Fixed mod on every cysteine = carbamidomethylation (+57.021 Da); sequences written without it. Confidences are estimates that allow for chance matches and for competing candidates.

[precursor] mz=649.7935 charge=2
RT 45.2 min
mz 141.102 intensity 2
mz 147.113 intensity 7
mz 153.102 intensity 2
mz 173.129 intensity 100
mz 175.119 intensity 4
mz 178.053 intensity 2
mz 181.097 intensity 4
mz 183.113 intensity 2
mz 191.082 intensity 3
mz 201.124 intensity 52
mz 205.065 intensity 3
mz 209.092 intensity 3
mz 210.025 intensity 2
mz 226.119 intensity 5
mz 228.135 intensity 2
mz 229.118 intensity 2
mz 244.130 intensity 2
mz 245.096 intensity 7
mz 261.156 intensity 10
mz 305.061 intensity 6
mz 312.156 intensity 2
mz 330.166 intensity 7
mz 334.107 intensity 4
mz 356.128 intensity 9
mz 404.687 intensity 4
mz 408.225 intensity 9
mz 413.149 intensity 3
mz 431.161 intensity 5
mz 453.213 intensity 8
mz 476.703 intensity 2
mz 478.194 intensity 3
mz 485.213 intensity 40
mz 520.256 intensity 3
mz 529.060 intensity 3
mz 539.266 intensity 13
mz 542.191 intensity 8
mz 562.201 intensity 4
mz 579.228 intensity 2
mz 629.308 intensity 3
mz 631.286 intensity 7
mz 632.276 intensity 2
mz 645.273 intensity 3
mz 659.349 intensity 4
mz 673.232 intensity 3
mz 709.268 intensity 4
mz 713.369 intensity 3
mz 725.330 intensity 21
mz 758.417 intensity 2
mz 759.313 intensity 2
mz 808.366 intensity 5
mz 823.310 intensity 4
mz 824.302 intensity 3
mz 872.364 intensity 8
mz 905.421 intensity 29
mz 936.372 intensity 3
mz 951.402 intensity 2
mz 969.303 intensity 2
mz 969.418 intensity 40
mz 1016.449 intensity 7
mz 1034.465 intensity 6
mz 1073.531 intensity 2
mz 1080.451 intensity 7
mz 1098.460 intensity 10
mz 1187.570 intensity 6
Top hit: TVEPM[Oxidation]GEMFNK, 0.99
PTMs: oxidation on M5; Molecular formula: C55H87N13O19S2; Theoretical neutral mass: 1297.5683 Da; Cleavages seen: 8 of 10; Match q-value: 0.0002; Source protein: Apolipoprotein A-IV (Apoa4, P06728); Protein positions: 306-316; Order taken from the database: T1-V2, G6-E7
Interpreted peaks:
a2: 173.129
b2: 201.124
y8^2: 485.213
y8: 969.418
y8-CH4SO: 905.421
y6: 725.330
y4: 539.266
y9: 1098.460
y2: 261.156
y3: 408.225
y8-CH4SO^2: 453.213
y7: 872.364
b3: 330.166
y9-H2O: 1080.451
y1: 147.113
PM[Oxidation] internal: 245.096
y9-CH4SO: 1034.465
y7-CH4SO: 808.366
EPM[Oxidation]G internal: 431.161
PM[Oxidation]GEMF internal: 709.268
PM[Oxidation]GEM internal: 562.201
M[Oxidation]GE internal: 334.107
M[Oxidation]G internal: 205.065
y2-NH3: 244.130
b2-H2O: 183.113
y8-H2O: 951.402
VE internal: 229.118
b3-H2O: 312.156
y8-NH3^2: 476.703

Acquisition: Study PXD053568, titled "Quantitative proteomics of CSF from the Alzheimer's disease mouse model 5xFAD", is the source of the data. In terms of species, the sample is from Mus musculus. The sample: material: cerebrospinal fluid. Digested with trypsin. MS instrument: Q Exactive HF | fragmentation: HCD.